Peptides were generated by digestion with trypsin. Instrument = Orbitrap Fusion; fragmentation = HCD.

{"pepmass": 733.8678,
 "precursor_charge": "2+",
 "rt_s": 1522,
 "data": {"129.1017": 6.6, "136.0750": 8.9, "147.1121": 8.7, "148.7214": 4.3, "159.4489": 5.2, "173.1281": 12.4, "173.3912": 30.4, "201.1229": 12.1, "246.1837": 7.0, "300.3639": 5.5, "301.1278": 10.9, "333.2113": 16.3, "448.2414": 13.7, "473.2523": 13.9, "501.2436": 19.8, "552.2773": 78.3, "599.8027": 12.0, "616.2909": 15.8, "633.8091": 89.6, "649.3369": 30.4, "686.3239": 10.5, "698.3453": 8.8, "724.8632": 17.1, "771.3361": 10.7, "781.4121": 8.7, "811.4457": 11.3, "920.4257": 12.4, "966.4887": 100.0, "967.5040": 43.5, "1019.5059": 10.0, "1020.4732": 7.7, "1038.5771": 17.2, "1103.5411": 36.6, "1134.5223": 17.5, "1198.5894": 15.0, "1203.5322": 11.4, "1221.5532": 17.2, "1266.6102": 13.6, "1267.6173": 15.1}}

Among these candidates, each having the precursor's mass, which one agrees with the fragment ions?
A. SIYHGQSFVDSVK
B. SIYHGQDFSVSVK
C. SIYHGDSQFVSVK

Option A. Tally of matched b and y ions: 17 for A, 14 for B and 12 for C.

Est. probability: 0.99
Annotation:
- y1-H2O, 129.1017
- Imm-Y, 136.0750
- y1, 147.1121
- a2, 173.1281
- b2, 201.1229
- y2, 246.1837
- YH internal, 301.1278
- y3, 333.2113
- y4, 448.2414
- a4, 473.2523
- b4, 501.2436
- y10++, 552.2773
- y11++, 633.8091
- b6, 686.3239
- p-H2O++, 724.8632
- y7, 781.4121
- b8, 920.4257
- y9, 966.4887
- b9, 1019.5059
- y10, 1103.5411
- b10, 1134.5223
- b11-H2O, 1203.5322
- b11, 1221.5532
- y11, 1266.6102
- y11 iso1, 1267.6173